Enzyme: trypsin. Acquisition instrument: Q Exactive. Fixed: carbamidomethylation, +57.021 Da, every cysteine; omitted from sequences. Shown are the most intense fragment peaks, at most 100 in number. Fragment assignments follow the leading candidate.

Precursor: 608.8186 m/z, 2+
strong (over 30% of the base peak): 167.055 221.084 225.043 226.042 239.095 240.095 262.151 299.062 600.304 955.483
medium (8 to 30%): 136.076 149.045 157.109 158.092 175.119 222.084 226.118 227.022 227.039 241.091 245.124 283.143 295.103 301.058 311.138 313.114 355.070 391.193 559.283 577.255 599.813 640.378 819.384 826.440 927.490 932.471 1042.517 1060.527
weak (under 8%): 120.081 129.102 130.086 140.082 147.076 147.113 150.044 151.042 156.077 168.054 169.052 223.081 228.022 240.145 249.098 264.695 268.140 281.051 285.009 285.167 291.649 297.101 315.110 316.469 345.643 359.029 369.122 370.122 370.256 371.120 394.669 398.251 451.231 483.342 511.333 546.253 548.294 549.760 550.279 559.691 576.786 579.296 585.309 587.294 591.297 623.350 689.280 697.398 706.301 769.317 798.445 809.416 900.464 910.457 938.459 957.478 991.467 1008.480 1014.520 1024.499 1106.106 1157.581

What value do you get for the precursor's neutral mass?
With 1.00728 as the proton mass, (m/z − 1.00728) × 2 = 1215.623 Da.

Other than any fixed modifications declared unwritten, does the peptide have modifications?
No, none to report.

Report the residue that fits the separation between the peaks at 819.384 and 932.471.
Taking the difference yields 113.087, in agreement with leucine or isoleucine (L/I), residue mass 113.084.

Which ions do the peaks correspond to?
175.119	y1 +R
262.151	y2 +S
391.193	y3 +E
577.255	y5 +GE
706.301	y6 +E
819.384	y7 +L
932.471	y8 +L
1060.527	y9 +Q
285.167	b2 +RQ
398.251	b3 +L
511.333	b4 +L
640.378	b5 +E
697.398	b6 +G
826.440	b7 +E
955.483	b8 +E
1042.517	b9 +S
157.109	y1-H2O
158.092	y1-NH3
245.124	y2-NH3
689.280	y6-NH3
268.140	b2-NH3
623.350	b5-NH3
809.416	b7-NH3
938.459	b8-NH3
1024.499	b9-H2O
370.256	a3
483.342	a4
798.445	a7
927.490	a8
1014.520	a9
599.813	prec-H2O 2+
600.304	prec-NH3 2+

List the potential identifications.
  RQLLEGEESR (0.99)

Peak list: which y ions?
y1, y2, y3, y5, y6, y7, y8 and y9.

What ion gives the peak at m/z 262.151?
Identity of m/z 262.151: y2 - the last 2 residues (SR), charge 1+.

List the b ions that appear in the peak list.
b2, b3, b4, b5, b6, b7, b8 and b9.

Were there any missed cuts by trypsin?
Missed after R1; count 1.